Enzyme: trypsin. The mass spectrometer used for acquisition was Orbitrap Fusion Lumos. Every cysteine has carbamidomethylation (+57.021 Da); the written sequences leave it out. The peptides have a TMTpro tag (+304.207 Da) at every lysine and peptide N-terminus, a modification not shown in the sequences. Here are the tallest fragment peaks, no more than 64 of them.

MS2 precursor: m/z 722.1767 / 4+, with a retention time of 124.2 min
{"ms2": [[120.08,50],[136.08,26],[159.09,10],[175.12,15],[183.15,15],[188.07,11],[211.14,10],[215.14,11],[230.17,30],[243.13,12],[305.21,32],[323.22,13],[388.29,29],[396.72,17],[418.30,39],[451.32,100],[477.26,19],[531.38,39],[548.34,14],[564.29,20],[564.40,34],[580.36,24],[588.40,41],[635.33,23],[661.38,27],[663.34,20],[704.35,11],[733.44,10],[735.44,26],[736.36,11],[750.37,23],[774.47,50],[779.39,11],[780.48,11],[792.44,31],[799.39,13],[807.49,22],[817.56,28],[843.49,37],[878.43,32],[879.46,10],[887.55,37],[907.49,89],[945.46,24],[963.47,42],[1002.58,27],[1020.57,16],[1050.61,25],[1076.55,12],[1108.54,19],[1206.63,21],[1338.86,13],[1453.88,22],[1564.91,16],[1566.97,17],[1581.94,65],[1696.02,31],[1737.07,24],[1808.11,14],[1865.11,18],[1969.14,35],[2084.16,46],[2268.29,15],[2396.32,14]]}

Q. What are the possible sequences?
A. LLGM[+15.9949]GDIEGLIDKVNELK (prob. 99%)

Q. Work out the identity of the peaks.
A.
  305.21 whole tag
  418.30 b_1+
  451.32 y_1+
  531.38 b_2+
  564.40 y_2+
  588.40 b_3+
  735.44 b_4+
  807.49 y_4+
  843.49 b_6-CH4SO+
  907.49 b_6+
  1020.57 b_7+
  1206.63 b_9+
  1338.86 y_6+
  1453.88 y_7+
  1566.97 y_8+
  1737.07 y_10+

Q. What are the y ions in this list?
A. y1, y2, y4, y6, y7, y8 and y10.

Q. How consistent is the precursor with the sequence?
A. The error is +0.4 ppm relative to the theoretical m/z of 722.1764.

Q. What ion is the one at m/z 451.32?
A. m/z 451.32 corresponds to y_1+, i.e. the last residue (K), charge 1+.